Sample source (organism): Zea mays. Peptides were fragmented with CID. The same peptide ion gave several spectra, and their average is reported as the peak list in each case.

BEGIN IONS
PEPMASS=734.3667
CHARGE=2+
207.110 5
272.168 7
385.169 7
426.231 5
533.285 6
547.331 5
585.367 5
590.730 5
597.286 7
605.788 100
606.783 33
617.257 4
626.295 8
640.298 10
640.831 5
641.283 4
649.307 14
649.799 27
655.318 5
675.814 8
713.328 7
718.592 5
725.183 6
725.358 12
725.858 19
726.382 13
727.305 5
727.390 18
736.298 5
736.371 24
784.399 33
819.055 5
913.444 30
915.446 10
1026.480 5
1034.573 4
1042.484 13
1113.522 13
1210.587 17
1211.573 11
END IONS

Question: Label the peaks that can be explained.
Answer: 272.168 y2+ +PR, 727.390 y6+, 784.399 y7+ +G, 913.444 y8+ +E, 1042.484 y9+ +E, 1113.522 y10+ +A, 1210.587 y11+ +P, 605.788 y11++, 649.307 y12++ +S, 426.231 b5+, 597.286 y11-NH3++, 640.298 y12-H2O++, 675.814 y13-H2O++, 725.358 parent-H2O++, 725.858 parent-NH3++, 385.169 internal SPAE, 1211.573 y11+ 13C

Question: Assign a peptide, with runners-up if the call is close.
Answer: VASPAEEGPMNLPR
How sure: firm
Alternatives: none found